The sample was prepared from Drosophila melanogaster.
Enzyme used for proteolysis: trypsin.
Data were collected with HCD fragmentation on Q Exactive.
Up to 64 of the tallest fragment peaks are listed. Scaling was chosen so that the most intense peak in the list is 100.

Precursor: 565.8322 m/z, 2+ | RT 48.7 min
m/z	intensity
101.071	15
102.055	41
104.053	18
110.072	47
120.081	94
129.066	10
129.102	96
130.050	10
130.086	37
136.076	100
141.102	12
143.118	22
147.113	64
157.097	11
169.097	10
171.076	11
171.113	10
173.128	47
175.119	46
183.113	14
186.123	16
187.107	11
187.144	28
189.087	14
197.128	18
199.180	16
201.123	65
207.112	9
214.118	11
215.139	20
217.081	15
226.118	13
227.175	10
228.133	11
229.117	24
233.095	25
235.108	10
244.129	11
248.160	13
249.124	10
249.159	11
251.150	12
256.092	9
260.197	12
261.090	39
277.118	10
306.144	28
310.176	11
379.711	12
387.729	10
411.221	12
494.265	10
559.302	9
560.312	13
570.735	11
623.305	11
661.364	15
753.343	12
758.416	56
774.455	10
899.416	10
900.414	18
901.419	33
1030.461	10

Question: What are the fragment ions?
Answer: y(1) +K (147.11); y(2) +Y (310.18); y(3) +T (411.22); y(6) +HLI (774.46); y(6)++ (387.73); b(2) +VG (157.10); b(3) +S (244.13); b(5) +LH (494.27); y(1)-NH3 (130.09); b(3)-H2O (226.12); a(2) (129.10); immonium H (110.07); immonium Y (136.08)

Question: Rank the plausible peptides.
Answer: VGSLHLITYK
Conf.: very high

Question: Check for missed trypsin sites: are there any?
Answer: None.

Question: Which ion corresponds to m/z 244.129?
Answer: At m/z 244.129: b(3), corresponding to the first 3 residues (VGS), charge 1+.